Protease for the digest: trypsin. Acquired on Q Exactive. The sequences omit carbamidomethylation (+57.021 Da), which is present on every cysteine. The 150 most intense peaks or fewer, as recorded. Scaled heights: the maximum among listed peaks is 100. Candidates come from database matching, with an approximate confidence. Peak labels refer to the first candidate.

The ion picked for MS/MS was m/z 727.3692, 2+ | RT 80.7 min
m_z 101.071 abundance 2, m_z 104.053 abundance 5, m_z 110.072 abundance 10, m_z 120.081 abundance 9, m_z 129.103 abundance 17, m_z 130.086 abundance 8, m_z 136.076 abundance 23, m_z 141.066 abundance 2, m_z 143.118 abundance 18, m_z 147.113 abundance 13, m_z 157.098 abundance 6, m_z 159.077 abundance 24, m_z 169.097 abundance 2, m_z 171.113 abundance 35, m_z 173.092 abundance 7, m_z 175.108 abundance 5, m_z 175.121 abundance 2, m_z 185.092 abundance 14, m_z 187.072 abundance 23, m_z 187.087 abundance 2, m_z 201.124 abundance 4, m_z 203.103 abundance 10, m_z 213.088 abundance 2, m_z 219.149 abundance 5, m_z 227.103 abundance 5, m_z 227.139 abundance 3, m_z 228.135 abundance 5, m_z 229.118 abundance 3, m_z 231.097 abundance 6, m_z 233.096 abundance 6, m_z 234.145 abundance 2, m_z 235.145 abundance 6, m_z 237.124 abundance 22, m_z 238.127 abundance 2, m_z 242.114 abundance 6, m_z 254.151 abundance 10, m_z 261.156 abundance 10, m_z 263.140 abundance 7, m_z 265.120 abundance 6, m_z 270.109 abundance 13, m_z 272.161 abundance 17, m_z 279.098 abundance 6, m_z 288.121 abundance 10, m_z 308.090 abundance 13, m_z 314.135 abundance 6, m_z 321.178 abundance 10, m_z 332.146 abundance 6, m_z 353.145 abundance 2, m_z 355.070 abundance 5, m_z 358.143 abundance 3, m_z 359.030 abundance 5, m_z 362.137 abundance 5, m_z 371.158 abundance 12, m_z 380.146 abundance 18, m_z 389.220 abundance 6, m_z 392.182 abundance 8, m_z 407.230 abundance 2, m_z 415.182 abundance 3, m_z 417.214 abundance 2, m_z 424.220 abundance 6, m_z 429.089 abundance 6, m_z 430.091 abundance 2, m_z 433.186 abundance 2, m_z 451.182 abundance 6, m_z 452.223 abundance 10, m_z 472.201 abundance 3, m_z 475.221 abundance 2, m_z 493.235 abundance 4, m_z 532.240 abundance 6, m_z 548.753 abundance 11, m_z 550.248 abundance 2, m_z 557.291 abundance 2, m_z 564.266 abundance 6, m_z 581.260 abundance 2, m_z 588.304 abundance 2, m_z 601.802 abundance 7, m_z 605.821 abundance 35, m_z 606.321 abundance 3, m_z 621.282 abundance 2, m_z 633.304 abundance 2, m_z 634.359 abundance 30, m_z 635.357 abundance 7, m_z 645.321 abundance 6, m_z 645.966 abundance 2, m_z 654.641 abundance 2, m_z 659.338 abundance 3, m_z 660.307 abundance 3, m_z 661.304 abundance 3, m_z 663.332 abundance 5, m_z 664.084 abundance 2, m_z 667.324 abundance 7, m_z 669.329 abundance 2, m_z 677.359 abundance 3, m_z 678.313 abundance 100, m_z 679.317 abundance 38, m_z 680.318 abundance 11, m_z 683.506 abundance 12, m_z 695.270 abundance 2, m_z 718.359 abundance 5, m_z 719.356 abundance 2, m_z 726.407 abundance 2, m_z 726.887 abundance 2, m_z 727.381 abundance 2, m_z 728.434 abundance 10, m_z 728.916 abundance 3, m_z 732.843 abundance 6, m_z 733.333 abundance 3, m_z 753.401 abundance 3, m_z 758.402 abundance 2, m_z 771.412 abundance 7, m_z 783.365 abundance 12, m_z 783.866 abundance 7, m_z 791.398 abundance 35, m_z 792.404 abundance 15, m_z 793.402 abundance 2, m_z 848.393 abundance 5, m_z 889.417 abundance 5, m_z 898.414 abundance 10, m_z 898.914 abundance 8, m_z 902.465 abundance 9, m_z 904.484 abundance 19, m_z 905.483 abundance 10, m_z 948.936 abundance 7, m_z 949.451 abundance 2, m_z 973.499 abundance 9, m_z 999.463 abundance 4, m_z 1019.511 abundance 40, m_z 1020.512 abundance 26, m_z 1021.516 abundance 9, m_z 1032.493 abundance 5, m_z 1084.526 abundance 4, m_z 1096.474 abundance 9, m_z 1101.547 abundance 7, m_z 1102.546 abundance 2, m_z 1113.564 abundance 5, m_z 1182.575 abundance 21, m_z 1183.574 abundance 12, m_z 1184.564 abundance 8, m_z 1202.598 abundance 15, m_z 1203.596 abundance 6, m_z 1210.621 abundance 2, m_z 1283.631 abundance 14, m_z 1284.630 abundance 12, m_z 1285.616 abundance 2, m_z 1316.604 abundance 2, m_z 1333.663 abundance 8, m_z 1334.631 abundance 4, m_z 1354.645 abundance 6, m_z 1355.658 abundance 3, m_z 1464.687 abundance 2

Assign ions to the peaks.
y1+ 147.113; y2+ 234.145; y3+ 321.178; y4+ 452.223; y5+ 581.260; y6+ 678.313; y7+ 791.398; y8+ 904.484; y9+ 1019.511; y10+ 1182.575; y11+ 1283.631; b2+ 171.113; b3+ 272.161; b5+ 550.248; b6+ 663.332; y1-H2O+ 129.103; y1-NH3+ 130.086; y6-H2O+ 660.307; y11-H2O++ 633.304; b3-H2O+ 254.151; b4-H2O+ 417.214; b5-H2O+ 532.240; b6-H2O+ 645.321; b7-H2O+ 758.402; a2+ 143.118; precursor-H2O++ 718.359; AT internal 173.092; DL-CO internal 201.124; PE internal 227.103; DL internal 229.118; TY-CO internal 237.124; TY internal 265.120; YD internal 279.098; PEM internal 358.143; TYD-H2O internal 362.137; TYD internal 380.146; YDL internal 392.182; ATYD internal 451.182; imm(M) 104.053; imm(Y) 136.076; TY-CO internal iso1 238.127; y6+ iso1 679.317; y6+ iso2 680.318; y7+ iso1 792.404; y7+ iso2 793.402; y8+ iso1 905.483; y9+ iso1 1020.512; y9+ iso2 1021.516; y10+ iso1 1183.574; y11+ iso1 1284.630

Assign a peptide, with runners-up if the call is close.
VATYDLLPEMSSK
Reliability: 0.99